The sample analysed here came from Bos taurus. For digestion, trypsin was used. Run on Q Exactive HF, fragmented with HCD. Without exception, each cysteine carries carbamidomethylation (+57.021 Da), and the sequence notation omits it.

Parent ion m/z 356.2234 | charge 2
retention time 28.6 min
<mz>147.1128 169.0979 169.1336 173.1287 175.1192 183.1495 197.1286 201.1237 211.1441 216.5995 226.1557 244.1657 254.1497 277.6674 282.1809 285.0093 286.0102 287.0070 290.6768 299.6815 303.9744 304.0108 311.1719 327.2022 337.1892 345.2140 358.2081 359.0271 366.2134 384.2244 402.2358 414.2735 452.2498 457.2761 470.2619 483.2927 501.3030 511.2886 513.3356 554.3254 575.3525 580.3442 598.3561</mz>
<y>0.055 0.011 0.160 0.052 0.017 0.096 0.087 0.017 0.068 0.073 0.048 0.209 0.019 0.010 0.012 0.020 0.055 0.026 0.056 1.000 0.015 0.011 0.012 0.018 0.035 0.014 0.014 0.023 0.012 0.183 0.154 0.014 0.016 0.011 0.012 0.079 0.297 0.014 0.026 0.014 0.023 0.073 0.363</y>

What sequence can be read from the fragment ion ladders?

The precursor ion (m/z 356.2234, charge 2+) has a neutral mass of 710.432 Da.

We read the y series from the C-terminus, starting from water plus a proton (19.018):
y1 147.1128: +128.0950 = K
y2 244.1657: +97.0529 = P
y3 345.2140: +101.0483 = T
y4 402.2358: +57.0218 = G
y5 501.3030: +99.0672 = V
y6 598.3561: +97.0531 = P
Last y -> MH+ (whole peptide): 113.08 = L/I

Match: LPVGTPK, calculated mass 710.433 Da. Note that the steps do not separate L from I.

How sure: 0.99
Fragment assignments:
ion	m/z
y1	147.1128
internal PV-CO	169.1336
a2	183.1495
internal PV	197.1286
b2	211.1441
y2-H2O	226.1557
y2	244.1657
internal PVG	254.1497
y6-H2O(2+)	290.6768
y6(2+)	299.6815
y3-H2O	327.2022
y3	345.2140
y4-H2O	384.2244
y4	402.2358
internal PVGTP	452.2498
y5-H2O	483.2927
y5	501.3030
y6-H2O	580.3442
y6	598.3561